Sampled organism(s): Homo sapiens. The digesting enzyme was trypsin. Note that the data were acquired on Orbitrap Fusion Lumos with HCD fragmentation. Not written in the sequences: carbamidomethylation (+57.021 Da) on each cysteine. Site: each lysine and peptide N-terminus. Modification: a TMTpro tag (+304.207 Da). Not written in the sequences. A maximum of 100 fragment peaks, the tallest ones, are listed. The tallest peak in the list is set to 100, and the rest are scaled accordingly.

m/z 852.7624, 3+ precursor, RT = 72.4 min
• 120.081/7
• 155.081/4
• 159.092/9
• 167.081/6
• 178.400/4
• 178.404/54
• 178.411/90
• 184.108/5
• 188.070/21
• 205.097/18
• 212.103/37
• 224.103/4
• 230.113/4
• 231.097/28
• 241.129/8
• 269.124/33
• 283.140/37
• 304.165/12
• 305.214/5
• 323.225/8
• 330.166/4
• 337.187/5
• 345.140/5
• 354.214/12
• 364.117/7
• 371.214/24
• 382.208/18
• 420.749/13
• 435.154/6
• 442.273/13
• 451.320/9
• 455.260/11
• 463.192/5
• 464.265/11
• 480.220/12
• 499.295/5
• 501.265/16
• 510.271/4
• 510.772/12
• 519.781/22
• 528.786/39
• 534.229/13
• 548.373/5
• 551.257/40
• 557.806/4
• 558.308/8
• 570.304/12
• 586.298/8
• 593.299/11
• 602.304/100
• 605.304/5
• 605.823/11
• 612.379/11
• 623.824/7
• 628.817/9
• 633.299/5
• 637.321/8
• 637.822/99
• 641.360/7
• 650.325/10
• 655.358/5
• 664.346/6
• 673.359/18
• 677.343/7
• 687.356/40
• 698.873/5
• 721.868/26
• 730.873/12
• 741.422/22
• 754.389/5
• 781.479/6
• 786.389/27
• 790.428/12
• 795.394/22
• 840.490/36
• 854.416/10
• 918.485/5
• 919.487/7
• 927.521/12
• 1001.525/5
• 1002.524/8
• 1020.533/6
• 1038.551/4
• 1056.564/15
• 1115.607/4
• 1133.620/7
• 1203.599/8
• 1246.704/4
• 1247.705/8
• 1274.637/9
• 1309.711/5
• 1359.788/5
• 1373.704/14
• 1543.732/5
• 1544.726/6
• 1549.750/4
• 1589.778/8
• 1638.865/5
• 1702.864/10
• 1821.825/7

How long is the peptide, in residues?
21 residues long.

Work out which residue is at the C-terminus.
Tryptophan, i.e. W.

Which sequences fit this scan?
HGLEVSEM(ox)AVSELPGNPNAVW
ID confidence: 99%

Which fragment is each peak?
b8 2+	602.304
b9 2+	637.822
int. PGNPNA	551.257
b10 2+	687.356
b7 2+	528.786
int. NP	212.103
int. PNA	283.140
b5	840.490
int. PGN	269.124
b12-H2O 2+	786.389
b11-H2O 2+	721.868
b4 2+	371.214
b12 2+	795.394
b7-H2O 2+	519.781
b4	741.422
int. LPGN	382.208
y1	205.097
b7	1056.564
b10	1373.704
b1	442.273
b5 2+	420.749
b11 2+	730.873
y2	304.165
b6	927.521
int. PGNPN	480.220
b8-H2O 2+	593.299
b3	612.379
b6-H2O 2+	455.260
b6 2+	464.265
b13	1702.864
y8	854.416
immonium W	159.092
b9	1274.637
b9-H2O 2+	628.817
b8	1203.599
b12	1589.778
y5	586.298
int. SEM(ox)	364.117
int. SEM(ox)A	435.154
int. NP-CO	184.108
b10-CH4SO	1309.711
b2	499.295
b13-CH4SO	1638.865
whole tag	305.214
int. PG	155.081
b7-H2O	1038.551
int. SEL	330.166

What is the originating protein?
Splicing factor 3B subunit 3 (SF3B3, Q15393), residues 440 to 460.

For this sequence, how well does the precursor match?
Theoretical m/z = 852.7623, thus error = +0.1 ppm.

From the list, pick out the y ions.
y1, y2, y5 and y8.